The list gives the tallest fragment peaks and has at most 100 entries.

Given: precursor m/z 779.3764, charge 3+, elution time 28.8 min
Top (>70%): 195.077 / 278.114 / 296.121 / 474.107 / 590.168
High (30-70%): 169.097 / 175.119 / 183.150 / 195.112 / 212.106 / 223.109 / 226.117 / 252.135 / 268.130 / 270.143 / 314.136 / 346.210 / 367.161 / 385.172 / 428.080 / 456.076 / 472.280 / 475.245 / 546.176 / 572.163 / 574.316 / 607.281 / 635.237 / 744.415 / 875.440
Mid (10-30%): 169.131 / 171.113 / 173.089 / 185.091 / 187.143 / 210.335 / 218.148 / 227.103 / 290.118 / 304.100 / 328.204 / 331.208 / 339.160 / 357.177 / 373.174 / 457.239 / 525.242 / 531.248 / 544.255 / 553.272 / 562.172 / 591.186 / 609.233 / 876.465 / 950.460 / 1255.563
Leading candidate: Q(-nh3)TTAPATMSTAASGTTMGLVEQAK
Estimated confidence: very low
Fragment ions:
| m/z | ion |
|---|---|
| 185.091 | a(2) |
| 195.077 | b(2)-H2O |
| 218.148 | y(2) |
| 252.135 | int. TAP-H2O |
| 270.143 | int. TAP |
| 290.118 | int. TMG |
| 296.121 | b(3)-H2O |
| 314.136 | b(3) |
| 346.210 | y(3) |
| 357.177 | a(4) |
| 367.161 | b(4)-H2O |
| 385.172 | b(4) |
| 457.239 | y(4)-H2O |
| 475.245 | y(4) |
| 553.272 | b(6) |
| 574.316 | y(5) |
| 744.415 | y(7) |

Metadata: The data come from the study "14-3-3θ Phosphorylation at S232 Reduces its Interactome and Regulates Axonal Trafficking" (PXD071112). Organism(s): Mus musculus. Conditions of this sample: material: cerebral cortex; genotype: 14-3-3θ S232A knock-in; sex: female; time: 3 months of age; extract: anti-14-3-3θ immunoprecipitation. The protease here was trypsin. The peptide ions were fragmented by HCD; the mass spectrometer was LTQ Orbitrap Velos.